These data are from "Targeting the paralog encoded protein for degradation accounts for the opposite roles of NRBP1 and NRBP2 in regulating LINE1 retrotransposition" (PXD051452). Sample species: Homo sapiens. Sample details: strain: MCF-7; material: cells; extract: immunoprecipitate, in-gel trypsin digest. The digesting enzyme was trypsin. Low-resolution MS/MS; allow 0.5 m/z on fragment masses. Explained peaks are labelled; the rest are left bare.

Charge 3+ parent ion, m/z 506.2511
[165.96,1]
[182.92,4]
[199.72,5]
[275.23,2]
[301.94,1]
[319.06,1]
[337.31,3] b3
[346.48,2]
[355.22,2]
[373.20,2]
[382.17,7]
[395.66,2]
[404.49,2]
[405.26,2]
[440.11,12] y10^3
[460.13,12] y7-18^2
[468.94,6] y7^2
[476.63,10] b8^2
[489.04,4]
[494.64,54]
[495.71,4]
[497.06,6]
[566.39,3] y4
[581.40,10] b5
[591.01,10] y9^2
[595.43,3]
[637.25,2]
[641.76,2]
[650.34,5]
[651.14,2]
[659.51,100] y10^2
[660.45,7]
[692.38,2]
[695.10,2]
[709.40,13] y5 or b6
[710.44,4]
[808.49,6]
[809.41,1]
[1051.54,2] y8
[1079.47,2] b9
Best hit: AQHEDQVE(me)QYKK
ID confidence: 0.90
Molecular formula: C65H101N19O23
Calculated monoisotopic mass: 1515.7318 Da
Precursor mass error: -0.2 ppm
Explained intensity: 57%
Backbone bonds with an ion: 6 of 11
Protein match: Prelamin-A/C (LMNA, P02545)
Protein positions: 250-261
Taxon: Homo sapiens